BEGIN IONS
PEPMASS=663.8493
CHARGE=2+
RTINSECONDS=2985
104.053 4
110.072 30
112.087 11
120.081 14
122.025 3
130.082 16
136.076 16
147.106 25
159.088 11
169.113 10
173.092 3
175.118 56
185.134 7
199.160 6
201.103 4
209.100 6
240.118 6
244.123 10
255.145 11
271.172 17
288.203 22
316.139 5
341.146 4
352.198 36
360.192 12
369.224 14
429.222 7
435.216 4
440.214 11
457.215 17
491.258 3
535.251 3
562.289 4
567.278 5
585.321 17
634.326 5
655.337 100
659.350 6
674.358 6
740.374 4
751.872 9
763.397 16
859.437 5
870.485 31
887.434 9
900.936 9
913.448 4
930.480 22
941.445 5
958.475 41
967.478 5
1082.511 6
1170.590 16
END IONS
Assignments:
175.118 → y1 +R
369.224 → y3 +PP
674.358 → y6 +SFA
870.485 → y8 +PV
1170.590 → y11 +GNE
457.215 → b4
740.374 → b7 +PVS
887.434 → b8 +F
958.475 → b9 +A
255.145 → y2-NH3
352.198 → y3-NH3
491.258 → y9-H2O 2+
435.216 → b8-H2O 2+
941.445 → b9-NH3
429.222 → a4
859.437 → a8
930.480 → a9
655.337 → parent-NH3 2+
341.146 → internal-NEP
440.214 → internal-NEPV
112.087 → imm R-NH3
120.081 → imm F
Likeliest peptide: RGNEPVSFAPPR - very high, 99%
PTMs: none; Chemical formula: C58H91N19O17; Precursor mass error: +0.0 ppm; Bond coverage: 7 of 11; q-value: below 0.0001; Protein match: Myosin-11 (MYH11, P10587); Residues: 1936-1947; Organism: Gallus gallus; Observed mass: 1325.684 Da; Residues the ladder does not order: G2-E4, P5-V6

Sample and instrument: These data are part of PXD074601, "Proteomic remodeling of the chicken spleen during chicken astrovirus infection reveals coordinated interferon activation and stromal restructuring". Species sampled: Gallus gallus. Experimental condition: strain: specific-pathogen-free White Leghorn; material: spleen; time: 4 days post-infection. The proteins had been digested by trypsin. Mass spectrometer used: Q Exactive.